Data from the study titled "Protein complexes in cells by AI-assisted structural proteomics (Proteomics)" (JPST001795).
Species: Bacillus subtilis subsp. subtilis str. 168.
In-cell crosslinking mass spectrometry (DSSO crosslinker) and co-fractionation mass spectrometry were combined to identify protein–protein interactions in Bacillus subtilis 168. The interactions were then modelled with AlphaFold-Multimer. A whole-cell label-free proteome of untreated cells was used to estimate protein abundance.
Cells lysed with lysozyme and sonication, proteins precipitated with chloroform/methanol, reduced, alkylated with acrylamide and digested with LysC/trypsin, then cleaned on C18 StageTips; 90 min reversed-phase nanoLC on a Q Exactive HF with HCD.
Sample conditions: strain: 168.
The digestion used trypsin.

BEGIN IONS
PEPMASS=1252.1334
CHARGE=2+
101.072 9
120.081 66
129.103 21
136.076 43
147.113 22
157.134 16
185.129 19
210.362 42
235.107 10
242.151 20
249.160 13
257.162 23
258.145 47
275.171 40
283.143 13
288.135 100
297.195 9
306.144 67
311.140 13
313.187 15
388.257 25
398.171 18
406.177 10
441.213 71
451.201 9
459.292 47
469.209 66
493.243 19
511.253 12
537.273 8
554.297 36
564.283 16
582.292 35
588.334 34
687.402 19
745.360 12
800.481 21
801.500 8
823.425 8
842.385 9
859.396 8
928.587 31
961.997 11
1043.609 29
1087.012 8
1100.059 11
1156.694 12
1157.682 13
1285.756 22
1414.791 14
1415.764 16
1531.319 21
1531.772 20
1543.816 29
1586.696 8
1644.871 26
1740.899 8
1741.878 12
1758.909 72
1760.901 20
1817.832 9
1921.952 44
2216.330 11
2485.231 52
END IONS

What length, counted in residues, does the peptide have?
A total of 21 residues.

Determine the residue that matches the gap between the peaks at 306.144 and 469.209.
The observed gap, 163.065, agrees with the residue mass of tyrosine (Y), 163.063.

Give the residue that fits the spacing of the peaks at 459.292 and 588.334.
The residue mass of glutamate (E) is 129.043, which matches the gap of 129.042.

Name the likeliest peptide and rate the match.
ASFYLYNTEEEIDKLVEALQK
Chance of being right: 0.99
Other candidates: none

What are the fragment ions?
101.072: imm Q
120.081: imm F
129.103: y1-18
136.076: imm Y
147.113: y1
157.134: internal AL-28
185.129: internal AL
235.107: internal SF
242.151: internal LQ
257.162: y2-18
258.145: y2-17
275.171: y2
283.143: internal FY-28
288.135: b3-18
306.144: b3
311.140: internal FY
313.187: internal ALQ
388.257: y3
398.171: internal SFY
441.213: a4
451.201: b4-18
459.292: y4
469.209: b4
511.253: internal SFYL
554.297: a5
564.283: b5-18
582.292: b5
588.334: y5
687.402: y6
745.360: b6
800.481: y7
859.396: b7
928.587: y8
1043.609: y9
1156.694: y10
1414.791: y12
1543.816: y13
1644.871: y14
1740.899: y15-18
1741.878: y15-17
1758.909: y15
1921.952: y16

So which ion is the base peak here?
The ion b3-18 gives the peak at m/z 288.135; it corresponds to the first 3 residues (ASF), charge 1+ after loss of water.

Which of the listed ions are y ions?
y1, y2, y3, y4, y5, y6, y7, y8, y9, y10, y12, y13, y14, y15 and y16.

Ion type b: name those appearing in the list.
b3, b4, b5, b6 and b7.

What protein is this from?
Cysteine desulfurase SufS (sufS, O32164), residues 377 to 397.